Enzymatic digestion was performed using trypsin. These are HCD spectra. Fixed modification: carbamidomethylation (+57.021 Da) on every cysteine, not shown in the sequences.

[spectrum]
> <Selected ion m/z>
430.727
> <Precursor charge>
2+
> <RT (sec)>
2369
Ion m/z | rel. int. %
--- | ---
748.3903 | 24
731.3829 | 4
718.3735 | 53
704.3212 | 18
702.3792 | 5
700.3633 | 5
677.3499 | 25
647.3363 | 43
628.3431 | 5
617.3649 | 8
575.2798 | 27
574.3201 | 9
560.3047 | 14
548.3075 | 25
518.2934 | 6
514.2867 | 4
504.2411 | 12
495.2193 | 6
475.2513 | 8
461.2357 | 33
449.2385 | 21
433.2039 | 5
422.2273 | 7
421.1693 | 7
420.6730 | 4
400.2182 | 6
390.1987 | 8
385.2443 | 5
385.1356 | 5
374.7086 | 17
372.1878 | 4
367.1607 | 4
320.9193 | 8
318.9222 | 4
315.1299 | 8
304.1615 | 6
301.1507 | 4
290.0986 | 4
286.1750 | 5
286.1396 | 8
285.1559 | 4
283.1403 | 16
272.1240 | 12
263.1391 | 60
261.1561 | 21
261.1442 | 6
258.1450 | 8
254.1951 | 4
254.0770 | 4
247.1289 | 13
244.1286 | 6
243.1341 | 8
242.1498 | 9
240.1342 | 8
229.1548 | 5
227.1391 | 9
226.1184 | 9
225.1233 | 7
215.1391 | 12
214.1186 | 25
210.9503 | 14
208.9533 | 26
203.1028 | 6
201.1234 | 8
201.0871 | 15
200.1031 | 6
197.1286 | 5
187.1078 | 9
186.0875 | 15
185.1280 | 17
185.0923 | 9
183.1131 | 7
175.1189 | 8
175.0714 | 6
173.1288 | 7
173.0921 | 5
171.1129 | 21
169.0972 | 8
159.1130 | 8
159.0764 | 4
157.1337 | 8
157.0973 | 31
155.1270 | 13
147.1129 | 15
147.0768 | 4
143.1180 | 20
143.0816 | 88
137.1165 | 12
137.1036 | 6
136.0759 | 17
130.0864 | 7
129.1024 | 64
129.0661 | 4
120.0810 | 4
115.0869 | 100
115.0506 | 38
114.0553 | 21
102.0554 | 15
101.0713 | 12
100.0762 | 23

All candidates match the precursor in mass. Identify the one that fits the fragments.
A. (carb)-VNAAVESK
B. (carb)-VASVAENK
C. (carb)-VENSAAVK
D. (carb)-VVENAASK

Chosen: B ((carb)-VASVAENK). Looking at matched b and y ions, we get 3 for A, 11 for B, 4 for C and 4 for D.

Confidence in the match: 99%
Fragment annotation:
mz,ion
147.1129,y1
261.1561,y2
390.1987,y3
461.2357,y4
560.3047,y5
647.3363,y6
718.3735,y7
143.0816,b1
214.1186,b2
301.1507,b3
400.2182,b4
129.1024,y1-H2O
130.0864,y1-NH3
244.1286,y2-NH3
372.1878,y3-H2O
700.3633,y7-H2O
283.1403,b3-H2O
115.0869,a1
240.1342,int(ASV-H2O)
258.1450,int(ASV)
315.1299,int(AEN)
102.0554,Imm-E